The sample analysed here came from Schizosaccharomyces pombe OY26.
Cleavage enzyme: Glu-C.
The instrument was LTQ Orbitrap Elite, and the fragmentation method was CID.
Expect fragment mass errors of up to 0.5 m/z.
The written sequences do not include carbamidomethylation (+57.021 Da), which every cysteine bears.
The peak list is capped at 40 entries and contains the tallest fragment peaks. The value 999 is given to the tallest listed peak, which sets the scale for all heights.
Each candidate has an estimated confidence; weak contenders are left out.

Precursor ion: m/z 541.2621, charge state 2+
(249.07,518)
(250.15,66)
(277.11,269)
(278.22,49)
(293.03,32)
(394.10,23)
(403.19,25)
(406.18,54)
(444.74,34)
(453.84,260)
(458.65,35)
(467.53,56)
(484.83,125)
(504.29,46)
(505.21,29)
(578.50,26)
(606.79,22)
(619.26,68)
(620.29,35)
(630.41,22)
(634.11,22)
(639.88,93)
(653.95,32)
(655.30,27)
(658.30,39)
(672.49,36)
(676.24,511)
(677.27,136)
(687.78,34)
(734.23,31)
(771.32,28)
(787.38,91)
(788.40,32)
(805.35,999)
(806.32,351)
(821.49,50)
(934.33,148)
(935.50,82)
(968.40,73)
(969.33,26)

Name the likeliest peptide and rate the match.
LYEGDRSLE (very strong)

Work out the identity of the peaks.
mz,ion
805.35,y7
249.07,a2
676.24,y6
806.32,y7 isotope
277.11,b2
934.33,b8
677.27,y6 isotope
484.83,y8 2+
787.38,y7-H2O
935.50,b8 isotope
968.40,y8
619.26,y5
406.18,b3
821.49,b7
504.29,y4
658.30,y6-H2O
620.29,y5 isotope
734.23,b6
969.33,y8 isotope
403.19,y7 2+

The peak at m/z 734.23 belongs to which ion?
Ion b6 is the peak at m/z 734.23: the first 6 residues (LYEGDR), charge 1+.

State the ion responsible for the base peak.
Identity of m/z 805.35: y7 - the last 7 residues (EGDRSLE), charge 1+.